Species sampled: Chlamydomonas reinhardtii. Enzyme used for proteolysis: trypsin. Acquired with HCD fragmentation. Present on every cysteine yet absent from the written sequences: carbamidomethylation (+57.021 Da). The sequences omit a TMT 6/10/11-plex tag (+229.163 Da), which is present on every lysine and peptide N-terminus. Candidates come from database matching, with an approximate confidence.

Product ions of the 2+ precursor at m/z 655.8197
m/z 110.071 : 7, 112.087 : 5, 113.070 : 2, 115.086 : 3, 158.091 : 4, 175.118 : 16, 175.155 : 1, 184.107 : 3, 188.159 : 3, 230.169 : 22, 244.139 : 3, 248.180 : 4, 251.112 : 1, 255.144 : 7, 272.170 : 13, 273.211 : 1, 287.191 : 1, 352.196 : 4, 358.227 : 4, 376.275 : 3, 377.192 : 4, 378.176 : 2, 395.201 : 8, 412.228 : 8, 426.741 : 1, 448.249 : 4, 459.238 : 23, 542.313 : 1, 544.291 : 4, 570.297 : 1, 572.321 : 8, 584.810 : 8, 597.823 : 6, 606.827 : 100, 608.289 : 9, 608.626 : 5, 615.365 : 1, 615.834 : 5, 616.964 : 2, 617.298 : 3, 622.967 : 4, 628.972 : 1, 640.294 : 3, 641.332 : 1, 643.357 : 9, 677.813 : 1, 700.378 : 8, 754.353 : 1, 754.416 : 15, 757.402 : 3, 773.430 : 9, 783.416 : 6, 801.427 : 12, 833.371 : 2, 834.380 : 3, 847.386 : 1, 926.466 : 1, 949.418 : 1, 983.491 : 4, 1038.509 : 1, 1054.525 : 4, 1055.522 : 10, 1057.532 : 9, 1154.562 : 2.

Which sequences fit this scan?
{"GGDLAGTPAS[Phospho]R": "95%"}

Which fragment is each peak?
parent-98^2	606.827
b3	459.238
whole tag	230.169
y1	175.118
y8-98	754.416
b7	801.427
a7	773.430
b5	643.357
b6	700.378
y4-98	412.228
b4	572.321
b7-18	783.416
Imm-R-17	112.087
y1-17	158.091
y2-98	244.139
y8-18	834.380
a5	615.365
b1	287.191
y6-98	570.297
y7-98	641.332
y10-98	926.466